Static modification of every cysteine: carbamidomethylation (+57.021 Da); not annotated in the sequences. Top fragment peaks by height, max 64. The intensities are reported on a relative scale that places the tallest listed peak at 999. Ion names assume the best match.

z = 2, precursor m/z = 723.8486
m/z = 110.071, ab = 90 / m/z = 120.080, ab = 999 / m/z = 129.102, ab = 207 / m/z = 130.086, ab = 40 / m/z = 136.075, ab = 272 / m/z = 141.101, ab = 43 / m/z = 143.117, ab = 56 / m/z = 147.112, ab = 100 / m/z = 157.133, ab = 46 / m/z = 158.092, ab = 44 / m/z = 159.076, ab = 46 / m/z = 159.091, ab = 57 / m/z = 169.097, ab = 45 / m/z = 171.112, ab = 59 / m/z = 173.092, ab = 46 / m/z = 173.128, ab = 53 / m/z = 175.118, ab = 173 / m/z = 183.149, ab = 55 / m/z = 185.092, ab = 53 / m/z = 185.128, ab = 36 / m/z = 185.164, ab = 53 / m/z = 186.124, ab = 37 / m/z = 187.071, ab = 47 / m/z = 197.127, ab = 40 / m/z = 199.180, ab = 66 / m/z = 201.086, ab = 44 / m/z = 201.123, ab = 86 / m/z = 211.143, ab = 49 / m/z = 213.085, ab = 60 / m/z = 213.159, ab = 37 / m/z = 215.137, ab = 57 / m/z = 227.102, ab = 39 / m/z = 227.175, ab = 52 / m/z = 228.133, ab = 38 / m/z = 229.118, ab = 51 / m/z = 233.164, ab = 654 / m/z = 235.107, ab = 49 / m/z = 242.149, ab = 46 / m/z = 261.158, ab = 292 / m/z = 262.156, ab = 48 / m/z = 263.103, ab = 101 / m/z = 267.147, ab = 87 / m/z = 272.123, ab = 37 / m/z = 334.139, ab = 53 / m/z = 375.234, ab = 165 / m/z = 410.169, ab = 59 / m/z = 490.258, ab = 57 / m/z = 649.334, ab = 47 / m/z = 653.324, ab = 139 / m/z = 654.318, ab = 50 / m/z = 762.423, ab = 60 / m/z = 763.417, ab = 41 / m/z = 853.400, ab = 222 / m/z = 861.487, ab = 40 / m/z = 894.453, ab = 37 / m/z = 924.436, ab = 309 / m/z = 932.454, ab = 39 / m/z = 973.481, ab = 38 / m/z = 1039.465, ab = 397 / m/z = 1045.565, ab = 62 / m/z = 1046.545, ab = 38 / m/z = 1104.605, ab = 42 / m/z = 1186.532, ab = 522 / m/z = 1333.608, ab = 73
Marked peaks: 175.118 is y1 +R | 375.234 is y3 +LS | 490.258 is y4 +D | 653.324 is y5 +Y | 853.400 is y7 +EA | 924.436 is y8 +A | 1039.465 is y9 +D | 1186.532 is y10 +F | 1333.608 is y11 +F | 261.158 is b2 +LF | 158.092 is y1-NH3 | 233.164 is a2 | 159.076 is internal DA-CO | 173.092 is internal AE-CO | 173.128 is internal LS-CO | 187.071 is internal DA | 201.086 is internal AE | 201.123 is internal LS | 229.118 is internal DL | 235.107 is internal AY | 263.103 is internal FD | 272.123 is internal AEA | 334.139 is internal FDA | 410.169 is internal FFD | 120.080 is immonium F | 136.075 is immonium Y
Putative peptide: LFFDAEAYDLSR 0.99
Theoretical neutral mass: 1445.6827 Da
Precursor error: -0.0 ppm
Bonds covered: 9 of 11
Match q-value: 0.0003
Neutral mass: 1445.683 Da

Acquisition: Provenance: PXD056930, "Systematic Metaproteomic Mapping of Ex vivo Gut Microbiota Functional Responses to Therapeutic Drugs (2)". Sample details: organism: human gut metagenome; material: feces (ex vivo cultured gut microbiota). Digest: trypsin. The measurements used Orbitrap Exploris 480 as the mass spectrometer and HCD for fragmentation.